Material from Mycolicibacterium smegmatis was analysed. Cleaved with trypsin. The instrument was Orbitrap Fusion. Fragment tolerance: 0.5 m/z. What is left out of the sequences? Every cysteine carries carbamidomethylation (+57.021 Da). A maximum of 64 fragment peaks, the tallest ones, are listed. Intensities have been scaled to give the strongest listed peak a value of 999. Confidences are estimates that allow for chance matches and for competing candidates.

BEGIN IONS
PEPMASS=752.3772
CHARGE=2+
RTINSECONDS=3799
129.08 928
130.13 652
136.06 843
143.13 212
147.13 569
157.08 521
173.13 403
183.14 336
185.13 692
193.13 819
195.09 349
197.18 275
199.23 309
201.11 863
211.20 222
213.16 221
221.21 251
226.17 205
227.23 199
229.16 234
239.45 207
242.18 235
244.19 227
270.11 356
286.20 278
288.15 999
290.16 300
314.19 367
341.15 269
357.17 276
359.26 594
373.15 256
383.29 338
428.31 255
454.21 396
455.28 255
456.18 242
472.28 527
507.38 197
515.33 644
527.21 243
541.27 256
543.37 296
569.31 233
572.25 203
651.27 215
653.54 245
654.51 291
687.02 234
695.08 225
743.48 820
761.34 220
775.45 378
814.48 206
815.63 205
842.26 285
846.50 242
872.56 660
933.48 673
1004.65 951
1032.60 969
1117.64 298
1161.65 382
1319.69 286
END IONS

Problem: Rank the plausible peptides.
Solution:
1. LAGTECEIDQVLR - almost certain

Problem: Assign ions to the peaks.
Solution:
| m/z | ion |
|---|---|
| 157.08 | a2 or y1-H2O |
| 185.13 | b2 |
| 242.18 | b3 |
| 288.15 | y2 |
| 454.21 | b5-H2O |
| 472.28 | b5 |
| 515.33 | y4 |
| 687.02 | y12-H2O++ |
| 761.34 | b7 |
| 872.56 | y7 |
| 1032.60 | y8 |
| 1117.64 | b10 |
| 1161.65 | y9 |
| 1319.69 | y11 |

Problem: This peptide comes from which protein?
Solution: Cobaltochelatase, CobN subunit (cobN, A0QZ17), residues 782 to 794.